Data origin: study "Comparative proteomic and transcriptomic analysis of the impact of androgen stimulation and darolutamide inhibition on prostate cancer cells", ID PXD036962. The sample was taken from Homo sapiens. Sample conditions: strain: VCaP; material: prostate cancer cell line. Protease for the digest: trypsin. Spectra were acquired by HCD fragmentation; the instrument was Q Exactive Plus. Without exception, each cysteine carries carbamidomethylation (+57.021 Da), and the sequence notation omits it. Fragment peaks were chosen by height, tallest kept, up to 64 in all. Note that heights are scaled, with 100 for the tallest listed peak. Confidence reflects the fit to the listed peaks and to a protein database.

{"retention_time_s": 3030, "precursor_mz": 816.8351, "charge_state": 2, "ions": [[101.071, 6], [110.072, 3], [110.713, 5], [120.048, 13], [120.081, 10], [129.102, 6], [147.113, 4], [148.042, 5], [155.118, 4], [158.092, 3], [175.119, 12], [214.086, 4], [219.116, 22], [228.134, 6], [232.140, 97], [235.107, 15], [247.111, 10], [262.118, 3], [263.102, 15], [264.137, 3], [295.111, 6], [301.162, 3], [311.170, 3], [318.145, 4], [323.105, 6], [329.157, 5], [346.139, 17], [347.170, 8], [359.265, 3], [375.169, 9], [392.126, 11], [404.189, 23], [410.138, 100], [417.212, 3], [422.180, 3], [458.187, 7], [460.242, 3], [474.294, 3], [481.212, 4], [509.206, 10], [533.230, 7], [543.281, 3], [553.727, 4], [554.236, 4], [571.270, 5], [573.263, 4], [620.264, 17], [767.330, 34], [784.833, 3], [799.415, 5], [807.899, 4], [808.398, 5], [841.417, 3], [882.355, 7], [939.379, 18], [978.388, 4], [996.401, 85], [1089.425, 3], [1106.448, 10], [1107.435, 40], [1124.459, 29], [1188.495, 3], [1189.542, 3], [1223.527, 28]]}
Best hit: DFM(+15.99)VQGGDFSEGN(+0.98)GR 99%
Monoisotopic mass: 1631.6522 Da; Mass error: +2.1 ppm; Cleavages seen: 13 of 14; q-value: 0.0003; Precursor neutral mass: 1631.656 Da; Residues the ladder does not order: D1-F2
Fragment ions: 101.07 -> immonium Q, 120.08 -> immonium F, 158.09 -> y1-NH3, 175.12 -> y1, 219.12 -> internal-M(+15.99)V-CO, 228.13 -> internal-VQ, 232.14 -> y2, 235.11 -> a2, 247.11 -> internal-M(+15.99)V, 263.10 -> b2, 295.11 -> internal-FM(+15.99), 329.16 -> y3-H2O, 346.14 -> b3-CH4SO, 347.17 -> y3, 375.17 -> internal-M(+15.99)VQ, 392.13 -> b3-H2O, 404.19 -> y4, 410.14 -> b3, 481.21 -> a4, 509.21 -> b4, 533.23 -> y5, 553.73 -> y11-H2O++, 573.26 -> b5-CH4SO, 620.26 -> y6, 767.33 -> y7, 784.83 -> prec-CH4SO++, 882.36 -> y8, 939.38 -> y9, 978.39 -> y10-H2O, 996.40 -> y10, 1106.45 -> y11-H2O, 1107.44 -> y11-NH3, 1124.46 -> y11, 1223.53 -> y12